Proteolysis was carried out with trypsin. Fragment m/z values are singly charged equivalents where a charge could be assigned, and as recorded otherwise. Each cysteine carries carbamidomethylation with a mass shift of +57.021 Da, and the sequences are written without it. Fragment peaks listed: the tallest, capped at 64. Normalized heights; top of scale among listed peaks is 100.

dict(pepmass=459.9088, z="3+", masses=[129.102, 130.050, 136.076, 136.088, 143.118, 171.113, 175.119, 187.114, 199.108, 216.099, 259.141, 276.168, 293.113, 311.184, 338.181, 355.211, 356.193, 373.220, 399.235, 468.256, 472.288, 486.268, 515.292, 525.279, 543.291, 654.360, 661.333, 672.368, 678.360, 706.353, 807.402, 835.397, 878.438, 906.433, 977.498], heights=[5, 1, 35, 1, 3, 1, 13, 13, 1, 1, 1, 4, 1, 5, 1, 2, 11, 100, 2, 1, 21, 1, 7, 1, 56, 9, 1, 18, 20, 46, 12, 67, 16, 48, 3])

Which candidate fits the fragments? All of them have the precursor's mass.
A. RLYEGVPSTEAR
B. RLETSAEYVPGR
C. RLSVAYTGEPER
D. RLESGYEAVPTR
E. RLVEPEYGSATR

D = RLESGYEAVPTR. b and y ions that find a matching peak: 1 for A, 3 for B, 2 for C, 12 for D and 2 for E.

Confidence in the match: 99%
What each peak is: 373.220 y_3; 835.397 b_7; 543.291 b_5; 906.433 b_8; 706.353 b_6; 136.076 imm. Y; 472.288 y_4; 678.360 a_6; 672.368 y_6; 878.438 a_8; 187.114 y_3^2+; 175.119 y_1; 807.402 a_7; 356.193 y_3-NH3; 654.360 y_6-H2O; 515.292 a_5; 276.168 y_2; 143.118 internal AV-CO; 355.211 y_3-H2O; 399.235 b_3; 486.268 b_4; 293.113 internal YE; 171.113 internal AV; 199.108 internal PT; 468.256 b_4-H2O; 259.141 y_2-NH3; 525.279 b_5-H2O